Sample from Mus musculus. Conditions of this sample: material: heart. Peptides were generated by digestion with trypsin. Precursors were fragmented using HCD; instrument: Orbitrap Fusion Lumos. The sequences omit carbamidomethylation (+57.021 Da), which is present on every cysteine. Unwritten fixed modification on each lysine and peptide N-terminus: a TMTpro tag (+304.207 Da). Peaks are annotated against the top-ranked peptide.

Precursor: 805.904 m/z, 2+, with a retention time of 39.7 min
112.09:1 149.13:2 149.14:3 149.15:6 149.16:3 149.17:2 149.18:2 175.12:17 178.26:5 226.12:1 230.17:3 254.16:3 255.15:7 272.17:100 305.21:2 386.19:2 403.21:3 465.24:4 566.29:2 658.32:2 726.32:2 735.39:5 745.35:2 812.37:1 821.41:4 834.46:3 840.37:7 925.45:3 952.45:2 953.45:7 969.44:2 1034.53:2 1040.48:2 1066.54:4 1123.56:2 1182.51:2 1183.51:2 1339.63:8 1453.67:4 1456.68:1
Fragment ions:
* 175.12 = y1+
* 272.17 = y2+
* 465.24 = b1+
* 566.29 = b2+
* 726.32 = b3+
* 840.37 = b4+
* 953.45 = b5+
* 1066.54 = b6+
* 1123.56 = b7+
* 1339.63 = b9+
* 254.16 = y2-H2O+
* 255.15 = y2-NH3+
* 812.37 = a4+
* 925.45 = a5+
* 112.09 = immonium R-NH3
* 305.21 = cleaved tag
Call: CTCNLLGTDPR
ID confidence: very strong, 99%
Elemental formula: C59[13C]7H112N18[15N]2O22S2 | Theoretical neutral mass: 1609.7877 Da | Matched intensity: 73% | Backbone bonds with an ion: 9 of 10 | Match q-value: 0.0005 | Protein's organism: Mus musculus | Residues whose order the peaks leave open: T8-D9